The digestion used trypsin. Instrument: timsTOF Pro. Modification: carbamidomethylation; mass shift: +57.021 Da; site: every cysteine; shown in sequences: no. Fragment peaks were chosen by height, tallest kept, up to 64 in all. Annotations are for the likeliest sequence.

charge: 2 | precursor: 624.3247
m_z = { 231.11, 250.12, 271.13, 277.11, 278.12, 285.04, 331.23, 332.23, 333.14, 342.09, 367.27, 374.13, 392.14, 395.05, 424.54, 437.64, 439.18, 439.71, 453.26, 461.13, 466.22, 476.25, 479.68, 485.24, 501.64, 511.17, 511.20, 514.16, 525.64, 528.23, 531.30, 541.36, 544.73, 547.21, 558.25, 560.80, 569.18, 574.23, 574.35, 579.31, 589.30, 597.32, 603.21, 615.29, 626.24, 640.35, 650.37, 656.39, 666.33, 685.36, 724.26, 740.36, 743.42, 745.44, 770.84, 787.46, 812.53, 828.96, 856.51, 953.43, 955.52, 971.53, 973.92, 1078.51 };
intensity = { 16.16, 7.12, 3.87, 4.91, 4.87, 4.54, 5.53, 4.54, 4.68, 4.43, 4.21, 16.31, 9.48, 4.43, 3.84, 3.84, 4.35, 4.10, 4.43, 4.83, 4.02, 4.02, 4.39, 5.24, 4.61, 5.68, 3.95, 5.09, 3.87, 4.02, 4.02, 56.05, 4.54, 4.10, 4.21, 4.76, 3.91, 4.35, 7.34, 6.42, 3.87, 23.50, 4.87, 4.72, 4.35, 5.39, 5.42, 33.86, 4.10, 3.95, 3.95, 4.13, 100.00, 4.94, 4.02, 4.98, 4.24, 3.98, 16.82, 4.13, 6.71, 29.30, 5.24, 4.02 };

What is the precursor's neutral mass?
First m/z − 1.00728, then × 2: 1246.635 Da.

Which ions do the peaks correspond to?
331.23 y3 +ALK, 541.36 y5 +PL, 656.39 y6 +D, 743.42 y7 +S, 856.51 y8 +L, 971.53 y9 +D, 277.11 b2 +EF, 392.14 b3 +D, 374.13 b3-H2O

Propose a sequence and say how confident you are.
EFDLSDPLALK (confidence 99%)

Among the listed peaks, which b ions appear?
b2 and b3.

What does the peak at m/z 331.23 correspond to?
m/z 331.23 is labelled y3, which refers to the last 3 residues (ALK), charge 1+.

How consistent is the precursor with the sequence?
From the calculated m/z, 624.3295, an error of -7.7 ppm follows.